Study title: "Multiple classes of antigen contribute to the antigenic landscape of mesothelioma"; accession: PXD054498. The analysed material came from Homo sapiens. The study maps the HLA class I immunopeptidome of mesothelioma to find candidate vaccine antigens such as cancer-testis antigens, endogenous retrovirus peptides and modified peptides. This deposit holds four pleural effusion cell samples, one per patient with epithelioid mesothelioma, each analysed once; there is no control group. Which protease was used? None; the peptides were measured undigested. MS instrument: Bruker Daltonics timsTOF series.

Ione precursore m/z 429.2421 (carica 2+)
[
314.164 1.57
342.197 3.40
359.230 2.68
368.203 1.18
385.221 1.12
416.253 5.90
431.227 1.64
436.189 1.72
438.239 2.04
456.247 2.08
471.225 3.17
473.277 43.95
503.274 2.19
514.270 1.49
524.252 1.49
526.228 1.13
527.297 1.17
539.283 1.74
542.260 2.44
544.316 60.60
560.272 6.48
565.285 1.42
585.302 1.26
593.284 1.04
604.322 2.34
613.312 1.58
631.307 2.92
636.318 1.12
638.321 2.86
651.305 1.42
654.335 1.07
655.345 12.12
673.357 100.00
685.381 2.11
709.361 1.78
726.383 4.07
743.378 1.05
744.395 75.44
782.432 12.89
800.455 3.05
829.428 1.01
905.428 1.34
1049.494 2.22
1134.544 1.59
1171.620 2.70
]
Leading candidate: LAEAGGRAL
Certainty: 99%
Other contenders: none
PTMs: none
Mass error: -8.2 ppm
Matched intensity: 81%
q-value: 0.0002
From protein: Mitochondrial inner membrane m-AAA protease component paraplegin (SPG7, Q9UQ90)
Location: 52-60
Observed mass: 856.470 Da
Residues the ladder does not order: none
What each peak is: b3 = 314.164, y3 = 359.230, y4 = 416.253, y5-17 = 456.247, y5 = 473.277, y6-17 = 527.297, y6 = 544.316, b7-17 = 638.321, b7 = 655.345, y7 = 673.357, b8-17 = 709.361, b8 = 726.383, y8 = 744.395